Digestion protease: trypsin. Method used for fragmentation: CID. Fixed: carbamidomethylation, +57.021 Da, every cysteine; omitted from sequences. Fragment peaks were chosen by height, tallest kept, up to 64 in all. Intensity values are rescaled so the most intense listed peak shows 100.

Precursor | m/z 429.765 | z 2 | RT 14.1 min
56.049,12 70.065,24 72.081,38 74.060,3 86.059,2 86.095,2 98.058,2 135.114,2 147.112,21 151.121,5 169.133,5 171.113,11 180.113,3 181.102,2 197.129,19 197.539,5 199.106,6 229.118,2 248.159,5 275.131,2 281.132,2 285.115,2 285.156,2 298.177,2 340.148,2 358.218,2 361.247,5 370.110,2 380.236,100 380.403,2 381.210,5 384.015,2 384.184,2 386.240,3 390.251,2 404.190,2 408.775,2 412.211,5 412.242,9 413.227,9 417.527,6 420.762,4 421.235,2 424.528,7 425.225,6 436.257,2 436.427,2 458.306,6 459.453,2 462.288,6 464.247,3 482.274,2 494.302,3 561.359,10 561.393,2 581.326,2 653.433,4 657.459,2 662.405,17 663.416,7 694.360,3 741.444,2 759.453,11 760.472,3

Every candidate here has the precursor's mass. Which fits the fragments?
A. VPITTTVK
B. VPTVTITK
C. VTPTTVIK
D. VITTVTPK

Which one? B, VPTVTITK. The counts of b and y ions that match are 5 for A, 10 for B, 5 for C and 3 for D.

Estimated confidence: 99%
Peak identities:
| m/z | ion |
|---|---|
| 70.065 | Imm-P |
| 72.081 | Imm-V |
| 74.060 | Imm-T |
| 86.095 | Imm-L/I |
| 147.112 | y1 |
| 169.133 | a2 |
| 171.113 | int PT-CO |
| 197.129 | b2 |
| 199.106 | int PT |
| 248.159 | y2 |
| 298.177 | b3 |
| 361.247 | y3 |
| 380.236 | y7 2+ |
| 420.762 | precursor-H2O 2+ |
| 462.288 | y4 |
| 561.359 | y5 |
| 662.405 | y6 |
| 741.444 | y7-H2O |
| 759.453 | y7 |